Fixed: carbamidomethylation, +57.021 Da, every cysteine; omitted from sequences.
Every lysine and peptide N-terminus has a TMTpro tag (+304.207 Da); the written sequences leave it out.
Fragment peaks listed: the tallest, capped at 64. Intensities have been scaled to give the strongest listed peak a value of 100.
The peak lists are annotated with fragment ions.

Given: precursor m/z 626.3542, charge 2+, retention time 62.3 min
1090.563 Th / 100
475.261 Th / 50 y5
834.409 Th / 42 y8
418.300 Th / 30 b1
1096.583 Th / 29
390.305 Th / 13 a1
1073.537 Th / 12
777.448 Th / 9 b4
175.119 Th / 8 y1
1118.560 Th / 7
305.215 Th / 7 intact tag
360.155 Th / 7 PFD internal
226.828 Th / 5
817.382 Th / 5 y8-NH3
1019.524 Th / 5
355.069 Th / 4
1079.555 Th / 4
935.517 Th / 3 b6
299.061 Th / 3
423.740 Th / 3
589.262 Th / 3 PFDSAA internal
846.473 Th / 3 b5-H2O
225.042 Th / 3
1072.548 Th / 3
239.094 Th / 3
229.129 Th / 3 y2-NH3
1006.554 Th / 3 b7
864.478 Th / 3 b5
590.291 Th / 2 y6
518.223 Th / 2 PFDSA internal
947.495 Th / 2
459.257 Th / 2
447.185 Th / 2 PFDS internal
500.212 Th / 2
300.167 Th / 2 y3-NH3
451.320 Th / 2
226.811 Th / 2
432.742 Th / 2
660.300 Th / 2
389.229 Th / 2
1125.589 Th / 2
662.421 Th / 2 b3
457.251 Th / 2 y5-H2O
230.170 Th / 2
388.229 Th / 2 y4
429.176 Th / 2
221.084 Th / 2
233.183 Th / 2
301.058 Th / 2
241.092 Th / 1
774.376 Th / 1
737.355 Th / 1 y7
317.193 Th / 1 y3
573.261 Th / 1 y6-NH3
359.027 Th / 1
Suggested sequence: LPFDSAAAR
Match probability: 0.99
Monoisotopic mass: 1250.6944 Da; Matched intensity: 50%; Protein: Ribonucleoside-diphosphate reductase (nrdA, Q6MLM3); Protein's organism: Bdellovibrio bacteriovorus; Neutral mass: 1250.694 Da; Residues whose order the peaks leave open: none

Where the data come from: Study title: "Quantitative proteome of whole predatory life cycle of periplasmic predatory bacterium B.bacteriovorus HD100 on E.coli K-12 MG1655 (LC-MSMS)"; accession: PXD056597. Material from Bdellovibrio bacteriovorus HD100 was analysed. Digestion: trypsin. Acquisition instrument: Orbitrap Fusion Lumos.